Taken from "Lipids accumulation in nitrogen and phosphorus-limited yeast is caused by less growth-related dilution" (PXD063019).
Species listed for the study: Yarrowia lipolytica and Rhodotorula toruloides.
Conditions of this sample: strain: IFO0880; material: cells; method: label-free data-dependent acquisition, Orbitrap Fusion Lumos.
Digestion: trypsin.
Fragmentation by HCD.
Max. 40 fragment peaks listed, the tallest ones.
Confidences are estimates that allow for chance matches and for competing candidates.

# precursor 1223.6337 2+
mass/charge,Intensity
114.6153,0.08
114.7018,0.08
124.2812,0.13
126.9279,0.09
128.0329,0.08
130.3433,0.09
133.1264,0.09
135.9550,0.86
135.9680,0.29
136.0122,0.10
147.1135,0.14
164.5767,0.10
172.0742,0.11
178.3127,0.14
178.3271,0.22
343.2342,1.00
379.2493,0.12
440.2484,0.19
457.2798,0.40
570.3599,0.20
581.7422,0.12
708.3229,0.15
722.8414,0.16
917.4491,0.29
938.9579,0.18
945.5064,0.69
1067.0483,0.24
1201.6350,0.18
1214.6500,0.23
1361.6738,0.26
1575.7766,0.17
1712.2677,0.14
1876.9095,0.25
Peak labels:
147.1135  y_1
343.2342  y_3
457.2798  y_4
570.3599  y_5
1214.6500  y_11
945.5064  y_17++
1067.0483  y_19++
917.4491  b_8
1361.6738  b_12
1575.7766  b_14
1876.9095  b_17
938.9579  b_17++
440.2484  y_4-NH3
722.8414  b_13-H2O++
Call: ALEQDFGRPAFETITAEINPVK, probability 60%; ALEQDFGRPAFETITAELNPVK, probability 30%
The sequence fits with Ile and with Leu.
Precursor neutral mass: 2445.253 Da